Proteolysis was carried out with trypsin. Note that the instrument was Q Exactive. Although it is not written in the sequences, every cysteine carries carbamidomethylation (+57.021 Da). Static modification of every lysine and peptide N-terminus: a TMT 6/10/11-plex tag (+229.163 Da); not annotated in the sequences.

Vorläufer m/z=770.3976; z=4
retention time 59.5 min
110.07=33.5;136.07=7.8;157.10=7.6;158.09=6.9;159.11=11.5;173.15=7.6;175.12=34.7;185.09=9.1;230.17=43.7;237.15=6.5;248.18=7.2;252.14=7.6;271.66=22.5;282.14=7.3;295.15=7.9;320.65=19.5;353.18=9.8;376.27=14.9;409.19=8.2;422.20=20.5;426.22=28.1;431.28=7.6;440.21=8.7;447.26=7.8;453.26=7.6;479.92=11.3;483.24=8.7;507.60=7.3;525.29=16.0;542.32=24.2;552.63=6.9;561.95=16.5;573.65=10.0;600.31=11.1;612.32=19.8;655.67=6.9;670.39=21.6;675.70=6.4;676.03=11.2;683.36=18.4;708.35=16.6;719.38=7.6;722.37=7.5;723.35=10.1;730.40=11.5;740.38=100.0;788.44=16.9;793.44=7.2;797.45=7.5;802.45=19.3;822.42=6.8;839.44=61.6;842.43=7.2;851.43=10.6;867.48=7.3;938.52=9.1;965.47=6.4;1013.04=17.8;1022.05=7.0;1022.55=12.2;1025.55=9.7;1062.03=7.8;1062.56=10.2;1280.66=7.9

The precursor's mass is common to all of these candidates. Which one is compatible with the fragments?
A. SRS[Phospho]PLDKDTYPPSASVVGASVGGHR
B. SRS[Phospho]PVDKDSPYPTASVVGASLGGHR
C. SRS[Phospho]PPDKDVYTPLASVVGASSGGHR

Answer: A (SRS[Phospho]PLDKDTYPPSASVVGASVGGHR). The matched b and y ions number 18 for A, 5 for B and 7 for C.

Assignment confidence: high, 98%
Assigned peaks: 110.07: immonium H; 136.07: immonium Y; 157.10: internal-VG; 158.09: y1-NH3; 175.12: y1; 185.09: internal-PS; 230.17: tag ion; 237.15: b2²⁺; 271.66: b3-H3PO4²⁺; 282.14: internal-PPS; 295.15: y2-NH3; 320.65: b3²⁺; 353.18: internal-PPSA; 409.19: y4-NH3; 426.22: y4; 440.21: internal-PPSAS; 479.92: b8³⁺; 483.24: b6²⁺; 525.29: y5; 542.32: b3-H3PO4; 600.31: b11³⁺; 612.32: y6; 670.39: b8-H3PO4²⁺; 683.36: y7; 719.38: b8²⁺; 722.37: y8-H2O; 723.35: y8-NH3; 740.38: y8; 802.45: b10-H3PO4²⁺; 822.42: y9-NH3; 839.44: y9; 842.43: b10-H2O²⁺; 851.43: b10²⁺; 867.48: b6-H3PO4; 938.52: y10; 965.47: b6; 1022.05: b15-H3PO4²⁺; 1022.55: b15-H3PO4²⁺+i; 1025.55: y11; 1062.03: b15-H2O²⁺; 1280.66: y14